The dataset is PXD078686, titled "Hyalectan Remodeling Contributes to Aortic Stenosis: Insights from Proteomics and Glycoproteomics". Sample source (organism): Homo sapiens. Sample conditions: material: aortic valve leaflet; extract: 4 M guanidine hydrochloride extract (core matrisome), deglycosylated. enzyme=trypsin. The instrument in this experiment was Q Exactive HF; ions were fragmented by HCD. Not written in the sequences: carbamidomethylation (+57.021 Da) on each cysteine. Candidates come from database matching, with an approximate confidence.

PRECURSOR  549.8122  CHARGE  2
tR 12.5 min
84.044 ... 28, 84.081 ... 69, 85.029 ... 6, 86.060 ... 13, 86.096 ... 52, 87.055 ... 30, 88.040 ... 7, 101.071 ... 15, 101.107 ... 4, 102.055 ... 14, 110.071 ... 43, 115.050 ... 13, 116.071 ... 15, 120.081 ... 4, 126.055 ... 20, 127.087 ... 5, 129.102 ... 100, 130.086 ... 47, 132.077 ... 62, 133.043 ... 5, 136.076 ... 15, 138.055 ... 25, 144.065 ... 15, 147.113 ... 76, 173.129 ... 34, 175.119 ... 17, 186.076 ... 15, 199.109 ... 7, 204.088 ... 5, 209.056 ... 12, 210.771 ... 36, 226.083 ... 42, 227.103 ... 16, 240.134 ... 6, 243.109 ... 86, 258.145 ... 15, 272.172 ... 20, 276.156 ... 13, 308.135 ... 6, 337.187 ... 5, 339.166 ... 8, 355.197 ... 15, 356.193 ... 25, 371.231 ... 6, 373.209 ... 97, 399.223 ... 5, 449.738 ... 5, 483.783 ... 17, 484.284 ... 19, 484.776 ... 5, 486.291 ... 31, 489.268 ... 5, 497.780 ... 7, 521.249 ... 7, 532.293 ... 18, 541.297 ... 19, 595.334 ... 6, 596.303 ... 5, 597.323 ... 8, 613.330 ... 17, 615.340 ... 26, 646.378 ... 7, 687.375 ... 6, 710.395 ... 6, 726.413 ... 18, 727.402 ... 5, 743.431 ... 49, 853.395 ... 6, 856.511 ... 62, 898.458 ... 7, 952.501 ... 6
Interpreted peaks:
m/z 147.113: y1 +K
m/z 276.156: y2 +E
m/z 373.209: y3 +P
m/z 486.291: y4 +L
m/z 615.340: y5 +E
m/z 743.431: y6 +K
m/z 856.511: y7 +L
m/z 243.109: b2 +NQ
m/z 356.193: b3 +L
m/z 484.284: b4 +K
m/z 613.330: b5 +E
m/z 726.413: b6 +L
m/z 952.501: b8 +PE
m/z 129.102: y1-H2O
m/z 130.086: y1-NH3
m/z 258.145: y2-H2O
m/z 355.197: y3-H2O
m/z 597.323: y5-H2O
m/z 483.783: y8-H2O 2+
m/z 226.083: b2-NH3
m/z 339.166: b3-NH3
m/z 596.303: b5-NH3
m/z 87.055: a1
m/z 541.297: parent-NH3 2+
m/z 199.109: int PE-CO
m/z 227.103: int PE
m/z 371.231: int LKE
m/z 84.044: imm E-H2O
m/z 84.081: imm K-NH3
m/z 86.096: imm L/I
m/z 101.071: imm Q
m/z 101.107: imm K
m/z 102.055: imm E
ID: NQLKELPEK
Match probability: 99%
Close rivals: none
Calculated mass: 1097.6081 Da; From protein: Decorin (DCN, P07585); Measured neutral mass: 1097.610 Da; Stretches of unproven order: N1-Q2